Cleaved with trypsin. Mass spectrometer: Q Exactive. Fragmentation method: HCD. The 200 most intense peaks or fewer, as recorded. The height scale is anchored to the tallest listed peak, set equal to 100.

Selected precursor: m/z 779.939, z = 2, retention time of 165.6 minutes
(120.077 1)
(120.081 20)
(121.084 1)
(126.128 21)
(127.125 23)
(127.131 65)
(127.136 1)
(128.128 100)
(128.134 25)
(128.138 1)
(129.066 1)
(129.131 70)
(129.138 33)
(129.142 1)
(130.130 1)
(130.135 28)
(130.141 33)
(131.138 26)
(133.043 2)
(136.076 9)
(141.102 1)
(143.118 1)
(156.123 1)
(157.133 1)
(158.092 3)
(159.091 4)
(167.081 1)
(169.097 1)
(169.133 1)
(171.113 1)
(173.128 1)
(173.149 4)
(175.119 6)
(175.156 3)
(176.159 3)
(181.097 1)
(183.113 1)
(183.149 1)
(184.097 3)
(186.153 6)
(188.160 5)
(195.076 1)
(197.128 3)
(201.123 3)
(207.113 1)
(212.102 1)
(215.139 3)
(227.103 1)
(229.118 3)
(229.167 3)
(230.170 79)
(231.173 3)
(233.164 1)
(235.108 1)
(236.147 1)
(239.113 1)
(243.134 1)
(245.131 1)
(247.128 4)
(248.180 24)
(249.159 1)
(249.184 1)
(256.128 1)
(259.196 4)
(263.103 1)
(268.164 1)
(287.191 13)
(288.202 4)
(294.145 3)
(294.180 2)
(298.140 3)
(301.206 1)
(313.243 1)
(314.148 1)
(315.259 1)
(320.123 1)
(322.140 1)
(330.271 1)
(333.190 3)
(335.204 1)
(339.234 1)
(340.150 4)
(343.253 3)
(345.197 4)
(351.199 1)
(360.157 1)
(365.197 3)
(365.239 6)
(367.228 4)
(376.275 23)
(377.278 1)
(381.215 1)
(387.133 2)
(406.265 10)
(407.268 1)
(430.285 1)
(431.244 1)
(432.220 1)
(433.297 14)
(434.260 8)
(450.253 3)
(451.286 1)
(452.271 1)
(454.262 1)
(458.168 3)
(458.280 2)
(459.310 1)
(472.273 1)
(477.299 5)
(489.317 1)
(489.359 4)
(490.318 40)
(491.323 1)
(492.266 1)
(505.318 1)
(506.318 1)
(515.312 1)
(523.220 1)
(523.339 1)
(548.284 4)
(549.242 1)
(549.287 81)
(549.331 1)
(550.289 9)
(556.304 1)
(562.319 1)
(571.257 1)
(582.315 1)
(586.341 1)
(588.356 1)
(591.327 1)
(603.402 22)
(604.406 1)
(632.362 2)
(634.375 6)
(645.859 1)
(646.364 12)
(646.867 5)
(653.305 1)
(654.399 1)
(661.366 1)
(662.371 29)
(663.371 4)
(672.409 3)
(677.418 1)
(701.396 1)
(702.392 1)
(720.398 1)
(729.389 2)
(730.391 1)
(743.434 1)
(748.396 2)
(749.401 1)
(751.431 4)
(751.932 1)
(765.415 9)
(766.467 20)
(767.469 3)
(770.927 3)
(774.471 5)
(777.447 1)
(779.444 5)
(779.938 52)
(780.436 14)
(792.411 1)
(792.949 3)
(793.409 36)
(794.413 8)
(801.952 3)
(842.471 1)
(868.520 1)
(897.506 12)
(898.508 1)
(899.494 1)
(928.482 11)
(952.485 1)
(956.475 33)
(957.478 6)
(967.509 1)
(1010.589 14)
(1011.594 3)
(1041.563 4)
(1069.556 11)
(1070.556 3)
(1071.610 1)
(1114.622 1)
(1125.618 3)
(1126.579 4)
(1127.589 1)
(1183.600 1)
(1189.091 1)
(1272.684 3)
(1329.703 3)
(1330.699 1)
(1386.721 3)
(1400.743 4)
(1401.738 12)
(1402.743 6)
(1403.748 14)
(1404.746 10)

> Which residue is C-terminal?
K, lysine.

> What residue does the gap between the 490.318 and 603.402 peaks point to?
Observed 113.084, residue mass 113.084, matched to leucine or isoleucine (L/I).

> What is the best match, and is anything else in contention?
[TMT6plex]-GFDLMYIGGK[TMT6plex]
Chance of being right: 99%
Competing matches: -

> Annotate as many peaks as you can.
120.081: imm. F, 121.084: imm. F 13C, 126.128: reporter ion, 127.125: reporter ion, 127.131: reporter ion, 127.136: reporter ion, 128.128: reporter ion, 128.134: reporter ion, 128.138: reporter ion, 129.131: reporter ion, 129.138: reporter ion, 129.142: reporter ion, 130.130: reporter ion, 130.135: reporter ion, 130.141: reporter ion, 131.138: reporter ion, 136.076: imm. Y, 143.118: internal-IG-CO, 171.113: internal-IG, 201.123: internal-DL-CO, 229.118: internal-DL, 230.170: intact tag, 231.173: intact tag 13C, 235.108: internal-FD-CO, 245.131: internal-LM, 259.196: a(1), 263.103: internal-FD, 287.191: b(1), 360.157: internal-DLM, 376.275: y(1), 377.278: y(1) 13C, 406.265: a(2), 407.268: a(2) 13C, 433.297: y(2), 434.260: b(2), 490.318: y(3), 491.323: y(3) 13C, 523.220: internal-DLMY, 549.287: b(3), 550.289: b(3) 13C, 603.402: y(4), 604.406: y(4) 13C, 634.375: a(4), 662.371: b(4), 663.371: b(4) 13C, 765.415: a(5), 766.467: y(5), 767.469: y(5) 13C, 770.927: p-H2O 2+, 779.938: p 2+, 780.436: p 2+ 13C, 793.409: b(5), 794.413: b(5) 13C, 897.506: y(6), 898.508: y(6) 13C, 928.482: a(6), 956.475: b(6), 957.478: b(6) 13C, 1010.589: y(7), 1011.594: y(7) 13C, 1041.563: a(7), 1069.556: b(7), 1070.556: b(7) 13C, 1125.618: y(8), 1126.579: b(8), 1127.589: b(8) 13C, 1183.600: b(9), 1272.684: y(9)

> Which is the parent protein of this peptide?
Nephronectin (NPNT, Q6UXI9), residues 200 to 209.

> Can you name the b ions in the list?
b1, b2, b3, b4, b5, b6, b7, b8 and b9.

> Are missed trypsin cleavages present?
None present.

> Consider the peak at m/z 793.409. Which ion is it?
m/z 793.409 represents b(5), namely the first 5 residues (GFDLM), charge 1+.